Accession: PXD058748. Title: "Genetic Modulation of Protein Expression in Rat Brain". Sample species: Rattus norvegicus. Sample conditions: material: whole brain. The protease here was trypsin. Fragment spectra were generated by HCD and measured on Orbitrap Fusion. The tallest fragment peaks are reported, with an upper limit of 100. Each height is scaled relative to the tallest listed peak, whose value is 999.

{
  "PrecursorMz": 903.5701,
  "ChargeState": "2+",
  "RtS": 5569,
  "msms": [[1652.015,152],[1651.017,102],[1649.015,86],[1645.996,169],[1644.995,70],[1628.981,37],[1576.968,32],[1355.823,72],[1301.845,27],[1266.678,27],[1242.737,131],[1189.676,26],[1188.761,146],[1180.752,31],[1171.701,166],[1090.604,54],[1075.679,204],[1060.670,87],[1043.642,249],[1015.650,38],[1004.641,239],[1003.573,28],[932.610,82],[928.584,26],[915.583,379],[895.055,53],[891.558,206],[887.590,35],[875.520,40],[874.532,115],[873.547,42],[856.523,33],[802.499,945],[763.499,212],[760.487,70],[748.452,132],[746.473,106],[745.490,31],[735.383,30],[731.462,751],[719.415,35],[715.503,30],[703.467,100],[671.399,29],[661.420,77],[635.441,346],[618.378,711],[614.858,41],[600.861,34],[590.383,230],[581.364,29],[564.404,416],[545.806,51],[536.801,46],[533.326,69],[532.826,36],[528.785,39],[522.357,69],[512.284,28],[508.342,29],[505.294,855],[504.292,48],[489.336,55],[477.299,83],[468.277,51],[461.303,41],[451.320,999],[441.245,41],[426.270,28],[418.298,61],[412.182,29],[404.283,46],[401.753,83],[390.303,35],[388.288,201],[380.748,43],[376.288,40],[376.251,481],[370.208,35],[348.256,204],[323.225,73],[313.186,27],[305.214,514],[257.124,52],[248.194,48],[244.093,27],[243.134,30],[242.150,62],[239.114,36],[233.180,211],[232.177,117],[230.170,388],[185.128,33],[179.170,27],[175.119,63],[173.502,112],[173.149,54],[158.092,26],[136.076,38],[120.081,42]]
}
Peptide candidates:
  (tmtpro)-AEILALQQALK(tmtpro)	secure, 99%
Modifications: a TMTpro tag on the N-terminus and a TMTpro tag on K11
Chemical formula: C70[13C]14H146N16[15N]4O22
Monoisotopic mass: 1805.1272 Da
Matched intensity: 70%
Bond coverage: 10 of 10
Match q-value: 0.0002
Source protein: Citron rho-interacting kinase (Cit, E9PSL7)
Protein positions: 1139-1149
Stretches of unproven order: none
Assignments: 451.32 y1; 802.50 b5; 505.29 b2; 731.46 b4; 618.38 b3; 305.21 cleaved tag; 376.25 b1; 564.40 y2; 915.58 b6; 635.44 y3; 1043.64 b7; 1004.64 y6; 590.38 a3; 763.50 y4; 891.56 y5; 1075.68 y7; 348.26 a1; 1171.70 b8; 1188.76 y8; 1242.74 b9; 874.53 y5-NH3; 746.47 y4-NH3; 703.47 a4; 477.30 a2; 1355.82 b10; 242.15 int. LQ; 895.06 precursor-NH3^2; 257.12 int. QQ; 441.25 int. ALQQ; 1015.65 a7; 887.59 a6; 370.21 int. LQQ; 185.13 int. LA; 745.49 y4-H2O; 243.13 int. EI; 426.27 int. LALQ; 1301.85 y9; 313.19 int. ALQ